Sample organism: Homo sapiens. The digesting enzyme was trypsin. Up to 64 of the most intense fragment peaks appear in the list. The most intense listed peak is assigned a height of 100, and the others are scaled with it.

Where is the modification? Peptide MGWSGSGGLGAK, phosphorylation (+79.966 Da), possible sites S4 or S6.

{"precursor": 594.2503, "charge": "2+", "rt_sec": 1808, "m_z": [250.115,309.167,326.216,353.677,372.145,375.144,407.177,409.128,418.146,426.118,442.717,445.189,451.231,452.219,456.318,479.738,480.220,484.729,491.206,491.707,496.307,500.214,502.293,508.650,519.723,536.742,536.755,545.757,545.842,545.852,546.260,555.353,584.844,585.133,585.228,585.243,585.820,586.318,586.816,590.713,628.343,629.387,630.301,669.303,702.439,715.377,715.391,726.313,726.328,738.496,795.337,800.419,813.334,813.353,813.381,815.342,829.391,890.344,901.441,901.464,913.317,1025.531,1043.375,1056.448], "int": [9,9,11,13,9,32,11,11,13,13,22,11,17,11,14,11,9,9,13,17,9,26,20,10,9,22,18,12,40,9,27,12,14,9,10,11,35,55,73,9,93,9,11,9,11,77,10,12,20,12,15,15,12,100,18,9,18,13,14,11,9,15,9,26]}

site: S6 | peptide: MGWSGS(ph)GGLGAK. When tested against y7 at 669.303 and y8 at 726.313, the placement at S6 holds and the placement at S4 does not.

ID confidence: high
What each peak is:
813.353	y9
628.343	y8-H3PO4
715.377	y9-H3PO4
375.144	b3
500.214	y10²⁺
1056.448	y11
502.293	y6
491.707	y10-NH3²⁺
451.231	y10-H3PO4²⁺
795.337	y9-H2O
491.206	y10-H2O²⁺
726.313	y8
585.243	precursor-H2O²⁺
479.738	y11-H3PO4²⁺
901.464	y10-H3PO4
407.177	y9²⁺
669.303	y7
815.342	b9-H3PO4
519.723	y11-H2O²⁺
913.317	b9